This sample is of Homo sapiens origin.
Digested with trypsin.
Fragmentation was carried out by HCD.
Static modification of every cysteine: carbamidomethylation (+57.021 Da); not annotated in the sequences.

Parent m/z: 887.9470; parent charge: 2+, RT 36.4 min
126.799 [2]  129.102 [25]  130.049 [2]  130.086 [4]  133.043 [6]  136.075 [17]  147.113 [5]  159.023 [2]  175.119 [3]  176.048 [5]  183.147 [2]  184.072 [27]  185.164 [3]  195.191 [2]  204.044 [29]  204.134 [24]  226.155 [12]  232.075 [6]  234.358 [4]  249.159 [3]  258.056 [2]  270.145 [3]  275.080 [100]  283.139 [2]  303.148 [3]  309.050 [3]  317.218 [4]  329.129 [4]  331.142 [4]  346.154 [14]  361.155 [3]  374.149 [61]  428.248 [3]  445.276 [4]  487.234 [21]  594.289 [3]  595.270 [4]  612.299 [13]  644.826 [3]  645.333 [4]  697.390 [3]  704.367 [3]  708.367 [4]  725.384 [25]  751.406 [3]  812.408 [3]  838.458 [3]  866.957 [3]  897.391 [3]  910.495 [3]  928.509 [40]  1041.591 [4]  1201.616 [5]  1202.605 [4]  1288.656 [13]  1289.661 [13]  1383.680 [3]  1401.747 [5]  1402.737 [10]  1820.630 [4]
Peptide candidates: {"[Carbamyl]-CAVLSCLPKEEQIGK": "99%"}
Formula: C74H127N21O25S2; Calculated monoisotopic mass: 1773.8753 Da; Bond coverage: 11 of 14; Precursor neutral mass: 1773.879 Da
Fragment assignments:
y1 +K 147.113
y2 +G 204.134
y3 +I 317.218
y4 +Q 445.276
y8 928.509
y9 +L 1041.591
y10 +C 1201.616
y11 +S 1288.656
y11++ 644.826
y12 +L 1401.747
b1 +[Carbamyl]-C 204.044
b2 +A 275.080
b3 +V 374.149
b4 +L 487.234
y1-H2O 129.102
y1-NH3 130.086
y4-NH3 428.248
y8-H2O 910.495
a1 176.048
a3 346.154
internal PK 226.155
internal LSC 361.155
internal PKEEQ 612.299
internal PKEEQI 725.384
Imm-C(cam) 133.043
y11++ isotope 645.333
y11 isotope 1289.661